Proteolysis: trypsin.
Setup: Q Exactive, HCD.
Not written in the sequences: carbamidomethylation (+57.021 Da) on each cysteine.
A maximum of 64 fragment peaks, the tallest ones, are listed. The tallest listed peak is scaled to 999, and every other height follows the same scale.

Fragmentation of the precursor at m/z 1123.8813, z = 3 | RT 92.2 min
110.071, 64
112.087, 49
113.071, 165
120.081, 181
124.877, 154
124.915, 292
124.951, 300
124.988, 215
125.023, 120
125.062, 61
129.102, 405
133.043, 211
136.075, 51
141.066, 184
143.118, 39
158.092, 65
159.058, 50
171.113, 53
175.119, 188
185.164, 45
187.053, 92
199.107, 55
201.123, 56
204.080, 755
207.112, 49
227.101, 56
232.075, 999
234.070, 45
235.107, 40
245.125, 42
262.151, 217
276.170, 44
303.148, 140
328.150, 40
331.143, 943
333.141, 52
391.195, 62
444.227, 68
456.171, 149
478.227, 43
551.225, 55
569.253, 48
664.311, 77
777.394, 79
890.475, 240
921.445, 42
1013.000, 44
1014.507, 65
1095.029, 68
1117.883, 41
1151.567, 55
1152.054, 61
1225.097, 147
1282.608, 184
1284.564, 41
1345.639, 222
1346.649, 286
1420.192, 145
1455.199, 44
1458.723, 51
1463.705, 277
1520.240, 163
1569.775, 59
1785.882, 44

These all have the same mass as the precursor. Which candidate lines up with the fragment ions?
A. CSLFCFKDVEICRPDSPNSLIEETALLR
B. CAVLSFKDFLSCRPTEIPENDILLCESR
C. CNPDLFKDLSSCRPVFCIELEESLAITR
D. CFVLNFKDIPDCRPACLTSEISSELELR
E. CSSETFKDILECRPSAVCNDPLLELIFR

B, sequence CAVLSFKDFLSCRPTEIPENDILLCESR.

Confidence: 0.99
Fragment matches: 112.087 Imm-R-NH3, 120.081 Imm-F, 133.043 a1, 143.118 int(AV-CO), 158.092 y1-NH3, 171.113 int(AV), 175.119 y1, 199.107 int(PT), 201.123 int(LS), 204.080 a2, 207.112 int(SF-CO), 227.101 int(PE), 232.075 b2, 235.107 int(SF), 245.125 y2-NH3, 262.151 y2, 276.170 int(FK), 303.148 a3, 328.150 int(PTE), 331.143 b3, 391.195 y3, 444.227 b4, 456.171 int(PEND), 478.227 int(SFKD), 551.225 y4, 569.253 int(PENDI), 664.311 y5, 777.394 y6, 890.475 y7, 921.445 b8, 1013.000 b17 2+, 1095.029 y18 2+, 1117.883 p-H2O 3+, 1151.567 y19 2+, 1225.097 y20 2+, 1282.608 y21 2+, 1345.639 y11, 1346.649 y22 2+, 1420.192 y23 2+, 1455.199 y24-NH3 2+, 1458.723 y12, 1463.705 y24 2+, 1520.240 y25 2+, 1569.775 y26 2+, 1785.882 y15